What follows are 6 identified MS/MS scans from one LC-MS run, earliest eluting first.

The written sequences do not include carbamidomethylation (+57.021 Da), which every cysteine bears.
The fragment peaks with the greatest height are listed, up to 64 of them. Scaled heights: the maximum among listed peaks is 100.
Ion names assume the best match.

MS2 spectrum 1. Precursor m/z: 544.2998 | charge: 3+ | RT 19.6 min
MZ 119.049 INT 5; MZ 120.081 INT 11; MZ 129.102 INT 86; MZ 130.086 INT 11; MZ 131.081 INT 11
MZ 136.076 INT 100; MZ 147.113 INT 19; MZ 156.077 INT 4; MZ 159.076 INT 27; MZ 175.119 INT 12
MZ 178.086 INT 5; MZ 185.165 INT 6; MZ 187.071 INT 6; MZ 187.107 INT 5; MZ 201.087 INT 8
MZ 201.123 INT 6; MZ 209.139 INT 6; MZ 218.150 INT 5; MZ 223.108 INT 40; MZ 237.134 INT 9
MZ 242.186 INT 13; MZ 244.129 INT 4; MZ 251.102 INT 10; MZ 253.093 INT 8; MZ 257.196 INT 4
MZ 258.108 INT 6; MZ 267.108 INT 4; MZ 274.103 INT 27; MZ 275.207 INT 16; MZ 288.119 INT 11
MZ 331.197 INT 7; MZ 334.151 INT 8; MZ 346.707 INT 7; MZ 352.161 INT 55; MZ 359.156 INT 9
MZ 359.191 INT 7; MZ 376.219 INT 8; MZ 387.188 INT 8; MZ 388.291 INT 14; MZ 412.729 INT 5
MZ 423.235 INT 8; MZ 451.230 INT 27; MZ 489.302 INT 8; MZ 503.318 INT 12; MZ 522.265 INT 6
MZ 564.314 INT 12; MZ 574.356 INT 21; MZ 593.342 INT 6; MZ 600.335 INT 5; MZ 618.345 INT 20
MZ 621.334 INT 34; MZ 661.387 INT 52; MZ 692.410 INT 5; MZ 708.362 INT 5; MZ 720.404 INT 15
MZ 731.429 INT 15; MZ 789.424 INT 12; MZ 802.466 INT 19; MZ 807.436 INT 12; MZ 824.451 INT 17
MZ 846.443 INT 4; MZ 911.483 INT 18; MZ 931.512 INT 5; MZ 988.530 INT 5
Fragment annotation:
147.113: y1
275.207: y2
388.291: y3
503.318: y4
574.356: y5
661.387: y6
331.197: y6 2+
824.451: y7
412.729: y7 2+
911.483: y8
352.161: b3
451.230: b4
564.314: b5
621.334: b6
720.404: b7
807.436: b8
129.102: y1-H2O
130.086: y1-NH3
257.196: y2-H2O
334.151: b3-H2O
789.424: b8-H2O
187.107: a2
423.235: a4
593.342: a6
692.410: a7
187.071: int AD
209.139: int HV-CO
223.108: int SY-CO
237.134: int HV
242.186: int LK
244.129: int GVS
251.102: int SY
253.093: int DH
274.103: int SAD
387.188: int SADL
136.076: immonium Y
Plausible peptides:
1) VDHVIGVSYSADLKK	0.99
Modifications: none
Molecular formula: C73H119N19O23
Precursor error: +3.0 ppm
Protein's organism: Aliivibrio salmonicida
Residues the ladder does not order: V1-H3
Further peaks fit a co-eluting peptide: TGEAIEISAAK, charge 2, m/z 545.29; its peaks: b2 159.076, y2 218.150, b3 288.119, b4 359.156, y4 376.219, y5 489.302, y6 618.345, y7 731.429, y8 802.466, y9 931.512, y10 988.530

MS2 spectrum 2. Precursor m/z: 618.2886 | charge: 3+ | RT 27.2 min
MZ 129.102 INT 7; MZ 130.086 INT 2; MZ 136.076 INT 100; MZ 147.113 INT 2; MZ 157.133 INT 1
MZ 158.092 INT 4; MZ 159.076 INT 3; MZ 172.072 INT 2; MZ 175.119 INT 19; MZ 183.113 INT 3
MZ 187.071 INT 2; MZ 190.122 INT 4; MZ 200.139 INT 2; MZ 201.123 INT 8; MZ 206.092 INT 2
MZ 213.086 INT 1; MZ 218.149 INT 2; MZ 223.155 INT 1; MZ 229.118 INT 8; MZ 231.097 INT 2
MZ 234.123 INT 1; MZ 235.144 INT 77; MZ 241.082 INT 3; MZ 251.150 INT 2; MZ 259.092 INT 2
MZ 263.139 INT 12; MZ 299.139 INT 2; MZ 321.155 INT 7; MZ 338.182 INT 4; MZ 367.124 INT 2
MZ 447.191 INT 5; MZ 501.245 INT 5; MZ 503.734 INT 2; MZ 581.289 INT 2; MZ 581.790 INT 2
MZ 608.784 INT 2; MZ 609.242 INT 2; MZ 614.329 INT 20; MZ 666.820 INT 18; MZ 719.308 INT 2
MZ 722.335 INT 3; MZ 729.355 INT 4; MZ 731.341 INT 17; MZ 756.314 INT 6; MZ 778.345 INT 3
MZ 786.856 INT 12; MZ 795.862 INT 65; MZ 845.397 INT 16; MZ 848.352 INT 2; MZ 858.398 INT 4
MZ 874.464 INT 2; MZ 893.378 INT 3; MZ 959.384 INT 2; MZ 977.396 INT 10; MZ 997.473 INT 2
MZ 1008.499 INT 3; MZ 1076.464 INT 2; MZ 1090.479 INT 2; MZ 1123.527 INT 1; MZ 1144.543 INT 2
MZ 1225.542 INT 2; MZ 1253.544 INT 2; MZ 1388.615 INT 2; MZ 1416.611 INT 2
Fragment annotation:
175.119: y1
338.182: y2
501.245: y3
614.329: y4
729.355: y5
858.398: y6
581.289: y8 2+
666.820: y10 2+
731.341: y11 2+
795.862: y12 2+
845.397: y13 2+
263.139: b2
158.092: y1-NH3
321.155: y2-NH3
997.473: y7-NH3
1144.543: y8-NH3
722.335: y11-H2O 2+
786.856: y12-H2O 2+
235.144: a2
159.076: int EG-CO
172.072: int GN
187.071: int EG
201.123: int VE-CO
229.118: int VE
231.097: int EE-CO
241.082: int EE-H2O
259.092: int EE
136.076: immonium Y
581.790: y8 2+ M+1
Plausible peptides:
1) YVEEGNFREDLYYR	0.99
Modifications: none
Molecular formula: C84H117N21O27
Precursor error: +0.6 ppm
Protein's organism: Aliivibrio salmonicida
Residues the ladder does not order: G5-N6, F7-R8

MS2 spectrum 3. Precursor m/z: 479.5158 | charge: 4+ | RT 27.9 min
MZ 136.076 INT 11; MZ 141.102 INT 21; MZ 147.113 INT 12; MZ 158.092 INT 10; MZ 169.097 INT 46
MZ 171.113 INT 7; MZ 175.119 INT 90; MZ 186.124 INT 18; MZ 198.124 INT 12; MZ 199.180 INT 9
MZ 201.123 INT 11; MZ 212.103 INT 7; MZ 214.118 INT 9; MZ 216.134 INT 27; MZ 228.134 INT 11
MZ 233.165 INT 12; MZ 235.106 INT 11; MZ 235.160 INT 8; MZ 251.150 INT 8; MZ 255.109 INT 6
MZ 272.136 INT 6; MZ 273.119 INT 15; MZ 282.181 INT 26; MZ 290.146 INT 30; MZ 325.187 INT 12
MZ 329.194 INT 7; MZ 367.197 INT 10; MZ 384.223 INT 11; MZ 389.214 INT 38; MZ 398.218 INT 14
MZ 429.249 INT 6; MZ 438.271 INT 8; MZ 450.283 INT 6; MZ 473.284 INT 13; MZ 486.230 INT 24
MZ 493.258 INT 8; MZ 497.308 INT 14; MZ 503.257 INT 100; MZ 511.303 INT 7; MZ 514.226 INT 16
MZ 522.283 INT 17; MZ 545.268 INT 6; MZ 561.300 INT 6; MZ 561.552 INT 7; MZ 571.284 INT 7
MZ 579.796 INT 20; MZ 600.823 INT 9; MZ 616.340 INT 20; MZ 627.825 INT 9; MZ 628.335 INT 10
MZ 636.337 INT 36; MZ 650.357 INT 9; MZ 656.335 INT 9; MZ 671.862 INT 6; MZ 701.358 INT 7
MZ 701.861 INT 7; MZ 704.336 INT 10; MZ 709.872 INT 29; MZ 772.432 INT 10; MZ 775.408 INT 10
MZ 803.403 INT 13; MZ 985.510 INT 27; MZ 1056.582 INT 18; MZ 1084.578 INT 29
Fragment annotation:
175.119: y1
290.146: y2
389.214: y3
503.257: y4
616.340: y5
772.432: y7
522.283: y9 2+
579.796: y10 2+
636.337: y11 2+
709.872: y12 2+
216.134: b2
384.223: b4
497.308: b5
600.823: b11 2+
650.357: b12 2+
158.092: y1-NH3
272.136: y2-H2O
273.119: y2-NH3
486.230: y4-NH3
571.284: y10-NH3 2+
627.825: y11-NH3 2+
701.358: y12-NH3 2+
198.124: b2-H2O
367.197: b4-NH3
141.102: int PA-CO
169.097: int PA
186.124: int NV-CO
214.118: int NV
228.134: int IN
282.181: int PAI
429.249: int PAIF
701.861: y12-NH3 2+ M+1
Plausible peptides:
1) SKPAIFIDRDGVINVDR	0.99
Modifications: none
Molecular formula: C84H139N25O26
Precursor error: +0.9 ppm
Protein's organism: Aliivibrio salmonicida
Residues the ladder does not order: S1-K2, P3-A4, R9-D10

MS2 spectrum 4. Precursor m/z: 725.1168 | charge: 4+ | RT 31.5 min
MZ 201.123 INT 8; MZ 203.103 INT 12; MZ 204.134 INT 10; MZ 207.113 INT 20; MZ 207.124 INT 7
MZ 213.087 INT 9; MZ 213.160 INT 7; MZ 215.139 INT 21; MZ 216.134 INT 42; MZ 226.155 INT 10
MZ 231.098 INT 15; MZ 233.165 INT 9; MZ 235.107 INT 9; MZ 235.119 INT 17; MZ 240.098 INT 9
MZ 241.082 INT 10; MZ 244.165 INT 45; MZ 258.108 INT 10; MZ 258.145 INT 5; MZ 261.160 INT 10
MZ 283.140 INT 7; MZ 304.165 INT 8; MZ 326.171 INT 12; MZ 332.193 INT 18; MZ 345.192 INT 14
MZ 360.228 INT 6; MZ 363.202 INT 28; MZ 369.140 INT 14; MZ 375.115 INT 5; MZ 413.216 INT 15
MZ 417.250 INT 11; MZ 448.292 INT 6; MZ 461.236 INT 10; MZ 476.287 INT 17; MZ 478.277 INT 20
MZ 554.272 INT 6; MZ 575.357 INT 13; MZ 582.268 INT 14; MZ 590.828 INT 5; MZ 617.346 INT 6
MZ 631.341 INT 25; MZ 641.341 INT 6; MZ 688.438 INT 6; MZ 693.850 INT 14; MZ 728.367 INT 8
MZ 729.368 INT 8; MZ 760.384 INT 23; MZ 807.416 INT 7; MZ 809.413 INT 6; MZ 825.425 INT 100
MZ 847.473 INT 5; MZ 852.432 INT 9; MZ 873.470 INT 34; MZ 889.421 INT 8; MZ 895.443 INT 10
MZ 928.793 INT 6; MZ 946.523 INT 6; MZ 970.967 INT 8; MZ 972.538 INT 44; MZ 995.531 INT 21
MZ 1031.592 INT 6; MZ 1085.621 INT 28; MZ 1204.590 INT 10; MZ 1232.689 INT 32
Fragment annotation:
244.165: y2
478.277: y4
641.341: y5
728.367: y6
825.425: y7
413.216: y7 2+
995.531: y9
590.828: y11 2+
928.793: y24 3+
215.139: b2
226.155: y2-H2O
807.416: y7-H2O
326.171: b3-H2O
582.268: int PSYPH
Plausible peptides:
1) LTEEQLDNFRQEVDGKGIPSYPHPK	0.90
Modifications: none
Molecular formula: C128H197N35O42
Precursor error: +0.9 ppm
Protein's organism: Aliivibrio salmonicida
Residues the ladder does not order: E3-D14, G15-K16, G17-I18, P22-H23, P24-K25

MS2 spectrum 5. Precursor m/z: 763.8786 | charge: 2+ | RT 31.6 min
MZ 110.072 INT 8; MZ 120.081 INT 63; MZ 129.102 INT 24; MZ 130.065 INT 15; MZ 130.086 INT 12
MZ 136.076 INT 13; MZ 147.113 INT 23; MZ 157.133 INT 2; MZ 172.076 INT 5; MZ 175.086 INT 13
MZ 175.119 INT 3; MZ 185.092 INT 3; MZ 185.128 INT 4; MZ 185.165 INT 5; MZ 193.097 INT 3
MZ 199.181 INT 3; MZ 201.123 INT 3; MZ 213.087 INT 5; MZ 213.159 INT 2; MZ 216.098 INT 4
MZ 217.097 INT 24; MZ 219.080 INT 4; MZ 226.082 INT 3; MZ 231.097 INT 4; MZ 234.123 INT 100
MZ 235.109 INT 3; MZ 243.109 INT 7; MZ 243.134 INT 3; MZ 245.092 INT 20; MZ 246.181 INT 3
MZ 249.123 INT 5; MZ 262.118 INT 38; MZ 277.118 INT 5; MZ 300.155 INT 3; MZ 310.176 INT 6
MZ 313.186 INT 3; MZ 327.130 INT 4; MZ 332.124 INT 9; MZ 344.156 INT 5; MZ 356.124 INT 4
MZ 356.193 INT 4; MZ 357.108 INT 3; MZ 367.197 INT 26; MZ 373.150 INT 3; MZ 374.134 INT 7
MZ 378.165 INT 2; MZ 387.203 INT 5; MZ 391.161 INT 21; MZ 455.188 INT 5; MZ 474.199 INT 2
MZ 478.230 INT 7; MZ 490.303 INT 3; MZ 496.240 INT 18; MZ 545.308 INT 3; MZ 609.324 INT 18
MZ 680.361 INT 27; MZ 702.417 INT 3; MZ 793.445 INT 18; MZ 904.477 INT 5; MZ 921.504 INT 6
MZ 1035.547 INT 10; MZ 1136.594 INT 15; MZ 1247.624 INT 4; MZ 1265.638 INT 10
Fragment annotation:
147.113: y1
310.176: y2
367.197: y3
496.240: y4
609.324: y5
680.361: y6
793.445: y7
921.504: y8
1035.547: y9
1136.594: y10
1265.638: y11
262.118: b2
391.161: b3
129.102: y1-H2O
130.086: y1-NH3
478.230: y4-H2O
904.477: y8-NH3
1247.624: y11-H2O
245.092: b2-NH3
373.150: b3-H2O
374.134: b3-NH3
474.199: b4-H2O
234.123: a2
157.133: int LA-CO
185.128: int LA
213.087: int ET-H2O
216.098: int TN
231.097: int ET
243.109: int NQ
243.134: int LE
249.123: int FE-CO
277.118: int FE
300.155: int LEG
313.186: int QLA
344.156: int TNQ
356.193: int NQL
378.165: int FET
120.081: immonium F
136.076: immonium Y
Plausible peptides:
1) NFETNQLALEGYK	0.99
Modifications: none
Molecular formula: C68H103N17O23
Precursor error: +0.9 ppm
Protein's organism: Aliivibrio salmonicida
Residues the ladder does not order: N1-F2

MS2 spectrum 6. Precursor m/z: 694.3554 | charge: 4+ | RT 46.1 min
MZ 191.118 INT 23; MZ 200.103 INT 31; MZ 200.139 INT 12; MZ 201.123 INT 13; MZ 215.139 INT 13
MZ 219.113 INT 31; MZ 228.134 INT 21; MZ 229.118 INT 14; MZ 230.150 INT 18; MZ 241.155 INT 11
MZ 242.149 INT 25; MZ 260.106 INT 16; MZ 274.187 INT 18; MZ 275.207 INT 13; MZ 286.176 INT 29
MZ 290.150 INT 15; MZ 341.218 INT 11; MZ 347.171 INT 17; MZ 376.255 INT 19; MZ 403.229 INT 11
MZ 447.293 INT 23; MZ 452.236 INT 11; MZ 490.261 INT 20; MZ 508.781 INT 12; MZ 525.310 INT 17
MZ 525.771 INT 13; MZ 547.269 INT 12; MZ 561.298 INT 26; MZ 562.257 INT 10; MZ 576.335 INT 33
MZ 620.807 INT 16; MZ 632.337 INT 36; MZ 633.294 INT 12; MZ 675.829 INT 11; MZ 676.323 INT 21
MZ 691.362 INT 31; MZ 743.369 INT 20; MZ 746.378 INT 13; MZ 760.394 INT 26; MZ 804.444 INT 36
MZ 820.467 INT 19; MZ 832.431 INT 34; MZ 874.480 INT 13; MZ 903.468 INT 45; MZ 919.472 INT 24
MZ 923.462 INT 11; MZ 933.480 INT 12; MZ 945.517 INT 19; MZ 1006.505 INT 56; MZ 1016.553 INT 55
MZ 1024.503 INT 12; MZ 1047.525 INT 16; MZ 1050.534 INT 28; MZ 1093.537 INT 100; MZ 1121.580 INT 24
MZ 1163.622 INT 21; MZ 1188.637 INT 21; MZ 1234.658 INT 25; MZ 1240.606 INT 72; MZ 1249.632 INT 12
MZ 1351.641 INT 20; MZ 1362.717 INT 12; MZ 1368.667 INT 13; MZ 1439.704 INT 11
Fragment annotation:
275.207: y2
376.255: y3
447.293: y4
576.335: y5
691.362: y6
919.472: y8
1006.505: y9
1093.537: y10
547.269: y10 2+
1240.606: y11
620.807: y11 2+
1368.667: y12
1439.704: y13
286.176: b3
804.444: b7
933.480: b8
1188.637: b11
1351.641: y12-NH3
675.829: y12-H2O 2+
676.323: y12-NH3 2+
832.431: b15-H2O 2+
191.118: int AF-CO
200.103: int AQ
201.123: int DL-CO
219.113: int AF
229.118: int DL
230.150: int TK
290.150: int AAF
347.171: int FAQ
Plausible peptides:
1) TALAQYRELAAFAQFSSDLDEATKK	0.99
Modifications: none
Molecular formula: C123H192N32O41
Precursor error: +0.1 ppm
Protein's organism: Aliivibrio salmonicida
Residues the ladder does not order: T1-L3, A4-R7, L9-A11, D18-L19
Further peaks fit a co-eluting peptide: AGLVEWVSAM[Oxidation]TYQAASGAGAK, charge 3, m/z 695.34; its peaks: b3 242.149, b4 341.218, y5 403.229, y6 490.261, y7 561.298, y8 632.337, y9 760.394, y10 923.462, y11 1024.503

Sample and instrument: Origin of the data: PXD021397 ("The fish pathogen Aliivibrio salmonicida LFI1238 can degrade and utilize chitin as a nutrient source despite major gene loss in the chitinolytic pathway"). The sample originates from Aliivibrio salmonicida LFI1238. Cultures in minimal medium with 1% beta-chitin harvested at mid-exponential phase; supernatant, pellet and chitin-bound fractions; BugBuster lysis, TCA precipitation, short SDS-gel cleanup, in-gel trypsin digestion, C18 ZipTip; label-free LC-MS/MS on Q Exactive. Conditions of this sample: strain: LFI1238; medium: minimal medium with 1% beta-chitin as sole carbon source; time: mid-exponential phase. Protein digestion was performed with trypsin. Spectra from Q Exactive, fragmentation method HCD.